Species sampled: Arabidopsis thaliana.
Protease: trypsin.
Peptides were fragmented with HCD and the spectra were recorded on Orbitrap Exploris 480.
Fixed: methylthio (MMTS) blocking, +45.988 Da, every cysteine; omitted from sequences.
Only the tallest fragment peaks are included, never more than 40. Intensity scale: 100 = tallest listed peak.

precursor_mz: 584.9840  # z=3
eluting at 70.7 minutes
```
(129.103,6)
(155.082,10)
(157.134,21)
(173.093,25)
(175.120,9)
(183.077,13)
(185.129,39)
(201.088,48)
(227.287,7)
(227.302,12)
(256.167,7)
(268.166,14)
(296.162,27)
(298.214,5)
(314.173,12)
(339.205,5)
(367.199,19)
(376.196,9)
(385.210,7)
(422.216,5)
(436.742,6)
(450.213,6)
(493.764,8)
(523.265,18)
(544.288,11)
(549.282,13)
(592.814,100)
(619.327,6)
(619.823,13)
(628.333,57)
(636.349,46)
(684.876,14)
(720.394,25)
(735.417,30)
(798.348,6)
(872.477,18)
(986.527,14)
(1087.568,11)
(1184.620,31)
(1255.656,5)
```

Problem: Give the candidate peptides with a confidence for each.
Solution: EAIALAPTNHVLFSNR (confidence 99%)

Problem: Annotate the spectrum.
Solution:
- internal-AI-CO, 157.13
- a2, 173.09
- y1, 175.12
- b2-H2O, 183.08
- internal-AI, 185.13
- b2, 201.09
- internal-AIA, 256.17
- b3-H2O, 296.16
- internal-IAL, 298.21
- b3, 314.17
- b4-H2O, 367.20
- y3, 376.20
- b4, 385.21
- y7++, 436.74
- internal-PTNH, 450.21
- y8++, 493.76
- y4, 523.27
- y9++, 544.29
- internal-PTNHV, 549.28
- y10++, 592.81
- y5-NH3, 619.33
- y11-NH3++, 619.82
- y11++, 628.33
- y5, 636.35
- y12++, 684.88
- y13++, 720.39
- y6, 735.42
- y7, 872.48
- y8, 986.53
- y9, 1087.57
- y10, 1184.62
- y11, 1255.66

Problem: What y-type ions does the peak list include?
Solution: y1, y3, y4, y5, y6, y7, y8, y9, y10, y11, y12 and y13.

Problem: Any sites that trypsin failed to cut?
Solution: No missed sites.

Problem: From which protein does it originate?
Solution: Hsp70-Hsp90 organizing protein 1 (HOP1, Q9LNB6), residues 27 to 42 (not unique: other genes encoding it, 1).